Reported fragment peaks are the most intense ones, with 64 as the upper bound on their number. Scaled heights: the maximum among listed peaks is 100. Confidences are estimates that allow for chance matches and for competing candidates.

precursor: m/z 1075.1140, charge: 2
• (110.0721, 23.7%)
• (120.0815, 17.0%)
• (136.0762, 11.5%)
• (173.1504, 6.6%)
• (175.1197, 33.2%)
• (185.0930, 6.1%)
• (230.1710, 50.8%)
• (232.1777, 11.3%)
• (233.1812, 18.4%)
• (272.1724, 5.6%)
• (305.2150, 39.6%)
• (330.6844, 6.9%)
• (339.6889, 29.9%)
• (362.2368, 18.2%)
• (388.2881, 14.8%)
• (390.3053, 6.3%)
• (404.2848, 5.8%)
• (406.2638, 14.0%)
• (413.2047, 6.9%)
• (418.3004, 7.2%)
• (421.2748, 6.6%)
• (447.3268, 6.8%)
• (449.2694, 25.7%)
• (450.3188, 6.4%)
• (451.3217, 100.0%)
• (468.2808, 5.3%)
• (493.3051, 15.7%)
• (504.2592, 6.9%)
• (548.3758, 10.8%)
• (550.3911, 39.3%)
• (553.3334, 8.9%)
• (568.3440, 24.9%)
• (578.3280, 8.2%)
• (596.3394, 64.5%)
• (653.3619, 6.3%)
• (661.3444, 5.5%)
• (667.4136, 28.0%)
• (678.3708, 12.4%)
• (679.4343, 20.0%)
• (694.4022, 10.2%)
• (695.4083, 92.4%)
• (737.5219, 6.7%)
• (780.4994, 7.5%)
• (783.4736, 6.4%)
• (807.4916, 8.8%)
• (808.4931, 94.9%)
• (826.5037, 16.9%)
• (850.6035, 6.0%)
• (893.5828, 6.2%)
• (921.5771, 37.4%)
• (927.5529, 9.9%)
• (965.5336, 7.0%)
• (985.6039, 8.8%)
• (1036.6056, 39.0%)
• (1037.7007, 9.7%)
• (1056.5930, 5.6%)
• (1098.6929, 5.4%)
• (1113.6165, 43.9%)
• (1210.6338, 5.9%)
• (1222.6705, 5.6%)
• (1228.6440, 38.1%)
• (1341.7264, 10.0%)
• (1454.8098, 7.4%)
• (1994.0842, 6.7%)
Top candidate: [TMTpro]-GSFVLLDGETFEVK[TMTpro] 0.99
Modifications: a TMTpro tag on the N-terminus and a TMTpro tag on K14
Matched intensity: 66%
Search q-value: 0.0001
Observed mass: 2148.213 Da
Residues whose order the peaks leave open: none
Ions assigned: immonium F at 120.0815, whole tag at 305.2150, b1 at 362.2368, a2 at 421.2748, b2 at 449.2694, y1 at 451.3217, y2 at 550.3911, a3 at 568.3440, b3-H2O at 578.3280, b3 at 596.3394, a4 at 667.4136, y3 at 679.4343, b4 at 695.4083, a5 at 780.4994, b5 at 808.4931, y4 at 826.5037, a6 at 893.5828, b6 at 921.5771, y5 at 927.5529, b7 at 1036.6056, y6 at 1056.5930, y7 at 1113.6165, y8-H2O at 1210.6338, b9 at 1222.6705, y8 at 1228.6440, y9 at 1341.7264, y10 at 1454.8098

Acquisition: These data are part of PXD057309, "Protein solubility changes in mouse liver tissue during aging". The sample under study is from Mus musculus. Recorded for this sample: run type: fraction series; material: liver; fraction: 48. Proteins were cut into peptides with trypsin. The instrument was Orbitrap Exploris 480, and the fragmentation method was HCD.